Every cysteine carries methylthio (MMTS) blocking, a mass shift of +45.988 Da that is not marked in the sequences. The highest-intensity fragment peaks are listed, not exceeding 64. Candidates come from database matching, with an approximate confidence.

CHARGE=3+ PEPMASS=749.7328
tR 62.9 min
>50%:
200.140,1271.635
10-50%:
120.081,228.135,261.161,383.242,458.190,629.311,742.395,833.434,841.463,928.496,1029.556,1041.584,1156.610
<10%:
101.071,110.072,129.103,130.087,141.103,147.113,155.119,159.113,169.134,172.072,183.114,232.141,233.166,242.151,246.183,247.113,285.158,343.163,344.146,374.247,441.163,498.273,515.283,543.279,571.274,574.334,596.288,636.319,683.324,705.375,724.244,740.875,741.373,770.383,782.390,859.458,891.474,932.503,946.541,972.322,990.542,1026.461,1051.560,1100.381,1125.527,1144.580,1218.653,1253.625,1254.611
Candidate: NGTPLHTLGVIDPVQMSQLAR
Confidence: 90%
Mass error: -3.4 ppm
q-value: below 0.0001
From protein: Mitochondrial 2-methylisocitrate lyase ICL2 (ICL2, Q12031)
Neutral mass: 2246.177 Da
Order taken from the database: N1-G2, T3-G9, S17-R21
Fragment matches:
m/z 101.07: immonium Q
m/z 110.07: immonium H
m/z 172.07: b2
m/z 515.28: y9^2
m/z 574.33: y5
m/z 705.38: y6
m/z 833.43: y7
m/z 891.47: b9
m/z 932.50: y8
m/z 990.54: b10
m/z 1029.56: y9
m/z 1144.58: y10
m/z 1218.65: b12

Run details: The sample originates from Saccharomyces cerevisiae. Sample conditions: material: mitochondria; method: Orbitrap Exploris 480, DDA positive mode. Peptides were produced with trypsin as the protease.